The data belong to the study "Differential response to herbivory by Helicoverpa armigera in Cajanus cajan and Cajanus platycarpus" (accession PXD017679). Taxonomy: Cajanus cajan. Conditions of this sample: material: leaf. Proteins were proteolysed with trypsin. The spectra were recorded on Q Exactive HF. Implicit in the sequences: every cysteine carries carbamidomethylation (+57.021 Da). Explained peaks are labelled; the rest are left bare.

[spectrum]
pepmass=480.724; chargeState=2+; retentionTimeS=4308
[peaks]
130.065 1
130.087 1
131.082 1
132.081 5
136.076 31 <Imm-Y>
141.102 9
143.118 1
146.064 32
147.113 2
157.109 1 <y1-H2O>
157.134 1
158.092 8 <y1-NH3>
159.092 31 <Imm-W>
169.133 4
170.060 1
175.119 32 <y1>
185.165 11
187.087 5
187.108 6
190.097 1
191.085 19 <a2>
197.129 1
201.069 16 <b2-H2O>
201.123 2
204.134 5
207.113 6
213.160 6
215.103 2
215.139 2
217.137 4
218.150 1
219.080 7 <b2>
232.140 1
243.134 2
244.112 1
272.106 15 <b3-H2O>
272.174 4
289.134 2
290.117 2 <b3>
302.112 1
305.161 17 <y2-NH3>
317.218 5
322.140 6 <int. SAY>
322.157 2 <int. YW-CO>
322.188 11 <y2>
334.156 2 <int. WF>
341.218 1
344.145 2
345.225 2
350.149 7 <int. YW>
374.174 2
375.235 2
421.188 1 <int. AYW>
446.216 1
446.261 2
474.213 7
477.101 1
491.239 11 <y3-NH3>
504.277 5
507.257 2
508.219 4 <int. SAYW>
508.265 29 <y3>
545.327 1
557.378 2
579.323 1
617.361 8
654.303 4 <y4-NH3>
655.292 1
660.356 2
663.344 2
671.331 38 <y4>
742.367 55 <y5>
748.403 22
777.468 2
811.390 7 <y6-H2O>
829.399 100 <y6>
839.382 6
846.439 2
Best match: MSAYWFR [firm, 99%]
Modified residues: none | Formula: C46H61N11O10S | Bond coverage: 6 of 6 | Organism: Cajanus cajan | Precursor neutral mass: 959.433 Da